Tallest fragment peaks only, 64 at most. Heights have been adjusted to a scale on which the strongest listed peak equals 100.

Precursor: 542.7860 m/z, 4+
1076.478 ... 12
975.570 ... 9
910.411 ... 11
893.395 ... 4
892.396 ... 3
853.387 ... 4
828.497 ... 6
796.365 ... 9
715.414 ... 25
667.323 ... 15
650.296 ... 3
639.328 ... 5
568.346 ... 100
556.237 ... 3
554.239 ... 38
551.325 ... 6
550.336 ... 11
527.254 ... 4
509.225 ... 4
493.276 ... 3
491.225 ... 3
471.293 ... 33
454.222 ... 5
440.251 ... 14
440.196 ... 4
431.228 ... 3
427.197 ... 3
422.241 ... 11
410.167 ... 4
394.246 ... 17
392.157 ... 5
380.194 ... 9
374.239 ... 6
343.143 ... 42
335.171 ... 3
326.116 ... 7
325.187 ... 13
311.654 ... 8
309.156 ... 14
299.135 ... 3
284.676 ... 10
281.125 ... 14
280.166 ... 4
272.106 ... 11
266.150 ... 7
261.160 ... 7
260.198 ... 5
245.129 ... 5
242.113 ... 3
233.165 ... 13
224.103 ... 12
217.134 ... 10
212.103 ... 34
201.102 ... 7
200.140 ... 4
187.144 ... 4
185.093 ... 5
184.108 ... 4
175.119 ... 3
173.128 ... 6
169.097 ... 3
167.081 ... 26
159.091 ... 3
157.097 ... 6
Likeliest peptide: C[Propionamide]PAPNLEGGPSVFIFPPNIK
Chance of being right: 0.75
Peak assignments:
- 260.198: y2
- 374.239: y3
- 471.293: y4
- 568.346: y5
- 284.676: y5^2+
- 715.414: y6
- 828.497: y7
- 975.570: y8
- 272.106: b2
- 343.143: b3
- 440.196: b4
- 554.239: b5
- 667.323: b6
- 796.365: b7
- 853.387: b8
- 910.411: b9
- 551.325: y5-NH3
- 650.296: b6-NH3
- 892.396: b9-H2O
- 1076.478: b11-H2O
- 639.328: a6
- 157.097: internal PS-CO
- 167.081: internal PS-H2O
- 169.097: internal PA
- 184.108: internal PN-CO
- 185.093: internal PS
- 212.103: internal PN
- 217.134: internal FP-CO
- 224.103: internal GPS-H2O
- 233.165: internal FI-CO
- 242.113: internal GPS
- 245.129: internal FP
- 261.160: internal FI
- 266.150: internal PAP
- 299.135: internal GGPS
- 309.156: internal PPN
- 325.187: internal PNL
- 380.194: internal PAPN
- 422.241: internal PPNI
- 431.228: internal PSVF
- 493.276: internal PAPNL

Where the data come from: The peptides come from proteins digested with trypsin. Tandem mass spectra were obtained on Q Exactive by means of HCD fragmentation.